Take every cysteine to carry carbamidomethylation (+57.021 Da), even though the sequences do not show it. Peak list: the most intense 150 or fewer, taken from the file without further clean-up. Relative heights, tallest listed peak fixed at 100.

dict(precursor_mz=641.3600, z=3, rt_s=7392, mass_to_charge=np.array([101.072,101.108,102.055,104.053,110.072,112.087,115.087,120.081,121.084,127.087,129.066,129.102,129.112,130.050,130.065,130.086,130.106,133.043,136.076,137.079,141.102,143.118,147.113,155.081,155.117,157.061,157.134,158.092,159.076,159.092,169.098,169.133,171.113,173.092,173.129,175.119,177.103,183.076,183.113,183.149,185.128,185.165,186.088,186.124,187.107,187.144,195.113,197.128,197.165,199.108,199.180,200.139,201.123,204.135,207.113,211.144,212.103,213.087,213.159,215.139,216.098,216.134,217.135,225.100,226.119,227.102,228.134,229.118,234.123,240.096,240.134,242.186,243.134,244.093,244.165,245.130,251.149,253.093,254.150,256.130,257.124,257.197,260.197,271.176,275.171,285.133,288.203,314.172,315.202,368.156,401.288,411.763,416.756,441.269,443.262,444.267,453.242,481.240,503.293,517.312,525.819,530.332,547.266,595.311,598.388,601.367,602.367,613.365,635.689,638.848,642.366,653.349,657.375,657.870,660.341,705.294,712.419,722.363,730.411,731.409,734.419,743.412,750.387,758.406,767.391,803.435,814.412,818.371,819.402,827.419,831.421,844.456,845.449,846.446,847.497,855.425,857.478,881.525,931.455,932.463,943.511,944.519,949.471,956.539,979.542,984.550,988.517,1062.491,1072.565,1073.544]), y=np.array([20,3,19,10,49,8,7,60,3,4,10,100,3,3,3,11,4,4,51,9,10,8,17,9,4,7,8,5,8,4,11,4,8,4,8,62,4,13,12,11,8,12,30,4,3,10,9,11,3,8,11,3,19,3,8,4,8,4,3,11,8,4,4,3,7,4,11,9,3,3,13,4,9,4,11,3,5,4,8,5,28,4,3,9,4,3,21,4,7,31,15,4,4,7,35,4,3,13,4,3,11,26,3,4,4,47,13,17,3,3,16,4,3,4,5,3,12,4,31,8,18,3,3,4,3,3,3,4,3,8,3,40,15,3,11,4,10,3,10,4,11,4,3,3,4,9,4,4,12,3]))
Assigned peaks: 175.119: y1, 288.203: y2, 401.288: y3, 530.332: y4, 601.367: y5, 730.411: y6, 844.456: y7, 1072.565: y9, 657.375: y11^2, 183.076: b2, 240.096: b3, 368.156: b4, 481.240: b5, 158.092: y1-17, 271.176: y2-17, 827.419: y7-17, 712.419: y12-18^2, 416.756: b8-18^2, 155.081: a2, 212.103: a3, 635.689: precursor-17^3, 257.124: internal AGQ, 314.172: internal AEL, 101.072: Q immonium, 101.108: K immonium, 102.055: E immonium, 112.087: R-17 immonium, 129.112: R immonium, 602.367: y5 M+1, 731.409: y6 M+1
Proposed peptides:
- (pyro)-QAGQIKKLEVNEAELLR 0.99
Modified residues: cyclisation to pyroglutamate on the N-terminus
Formula: C84H144N24O27
Calculated monoisotopic mass: 1921.0633 Da
Cleavages seen: 13 of 16
From protein: Caveolae-associated protein 1 (CAVIN1, Q6NZI2)
Species: Homo sapiens
Measured neutral mass: 1921.058 Da
Order not shown by the fragments: Q1-A2, K7-L8, E9-V10

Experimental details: The sample is from Homo sapiens. Conditions of this sample: material: primary fibroblasts; treatment: untreated control; extract: nuclear protein fraction; method: LC-MS/MS Q Exactive, data-dependent, label-free. The proteins had been digested by trypsin. The data were collected using HCD fragmentation.